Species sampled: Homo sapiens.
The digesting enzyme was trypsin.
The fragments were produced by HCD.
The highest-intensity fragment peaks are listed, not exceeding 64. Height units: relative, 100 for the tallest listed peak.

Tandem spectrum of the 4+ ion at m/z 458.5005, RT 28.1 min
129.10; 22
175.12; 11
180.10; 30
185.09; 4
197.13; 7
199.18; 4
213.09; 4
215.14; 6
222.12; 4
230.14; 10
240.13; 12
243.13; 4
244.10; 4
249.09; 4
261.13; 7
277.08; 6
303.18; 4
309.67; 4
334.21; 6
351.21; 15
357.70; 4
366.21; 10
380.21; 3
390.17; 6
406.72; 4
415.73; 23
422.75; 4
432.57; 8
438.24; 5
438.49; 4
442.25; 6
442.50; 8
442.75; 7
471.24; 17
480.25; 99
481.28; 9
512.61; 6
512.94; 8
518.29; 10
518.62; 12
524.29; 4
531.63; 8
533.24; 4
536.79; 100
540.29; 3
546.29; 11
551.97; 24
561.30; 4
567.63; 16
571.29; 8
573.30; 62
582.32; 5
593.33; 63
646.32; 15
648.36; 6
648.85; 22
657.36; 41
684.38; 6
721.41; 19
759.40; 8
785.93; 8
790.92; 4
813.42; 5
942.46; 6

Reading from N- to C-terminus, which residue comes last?
Residue: arginine (R).

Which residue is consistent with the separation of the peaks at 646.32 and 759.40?
Gap 113.08: leucine or isoleucine (L/I), residue mass 113.08.

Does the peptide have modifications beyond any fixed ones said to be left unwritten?
Yes, list oxidation on M2.

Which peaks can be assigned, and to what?
175.12 (y1), 303.18 (y2), 230.14 (y3++), 351.21 (y5++), 415.73 (y6++), 480.25 (y7++), 536.79 (y8++), 593.33 (y9++), 657.36 (y10++), 721.41 (y11++), 481.28 (y11+++), 785.93 (y12++), 524.29 (y12+++), 573.30 (y13+++), 261.13 (b2), 390.17 (b3), 646.32 (b5), 759.40 (b6), 380.21 (b6++), 442.25 (y3-NH3), 571.29 (y4-NH3), 684.38 (y5-NH3), 813.42 (y6-NH3), 406.72 (y6-H2O++), 942.46 (y7-NH3), 471.24 (y7-H2O++), 648.36 (y10-H2O++), 648.85 (y10-NH3++), 197.13 (b2-CH4SO), 582.32 (b5-CH4SO), 442.50 (parent-CH4SO++++), 215.14 (LE-CO internal), 243.13 (LE internal), 249.09 (M(ox)E-CO internal), 277.08 (M(ox)E internal), 533.24 (M(ox)EKQ internal), 442.75 (parent-CH4SO++++ isotope)

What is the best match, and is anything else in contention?
IM(ox)EKQLLEELERQR (confidence 0.99)

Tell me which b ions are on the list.
b2, b3, b5 and b6.